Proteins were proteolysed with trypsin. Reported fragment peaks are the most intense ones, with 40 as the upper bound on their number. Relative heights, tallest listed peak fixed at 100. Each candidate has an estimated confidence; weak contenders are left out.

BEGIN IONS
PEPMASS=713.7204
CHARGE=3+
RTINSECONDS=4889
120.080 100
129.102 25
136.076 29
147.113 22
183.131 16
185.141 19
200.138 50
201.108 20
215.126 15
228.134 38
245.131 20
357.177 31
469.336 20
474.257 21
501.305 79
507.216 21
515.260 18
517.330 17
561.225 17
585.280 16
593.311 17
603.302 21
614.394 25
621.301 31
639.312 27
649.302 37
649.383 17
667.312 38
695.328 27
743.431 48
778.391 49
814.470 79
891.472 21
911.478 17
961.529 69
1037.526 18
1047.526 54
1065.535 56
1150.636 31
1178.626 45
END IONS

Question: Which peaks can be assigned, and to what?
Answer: 147.11 -> y1 +K, 501.31 -> y5, 614.39 -> y6 +L, 743.43 -> y7 +E, 814.47 -> y8 +A, 961.53 -> y9 +F, 778.39 -> b6, 891.47 -> b7 +L, 1065.54 -> b9 +SS, 1178.63 -> b10 +L, 129.10 -> y1-H2O, 245.13 -> b2-H2O, 1047.53 -> b9-H2O, 1150.64 -> a10, 120.08 -> imm F, 136.08 -> imm Y

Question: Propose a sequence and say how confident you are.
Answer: {"VYRPFDLSSLFAELPASVK": "near certain"}

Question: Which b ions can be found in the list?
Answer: b6, b7, b9 and b10.

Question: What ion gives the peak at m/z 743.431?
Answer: The ion at m/z 743.431 is y7, corresponding to the last 7 residues (ELPASVK), charge 1+.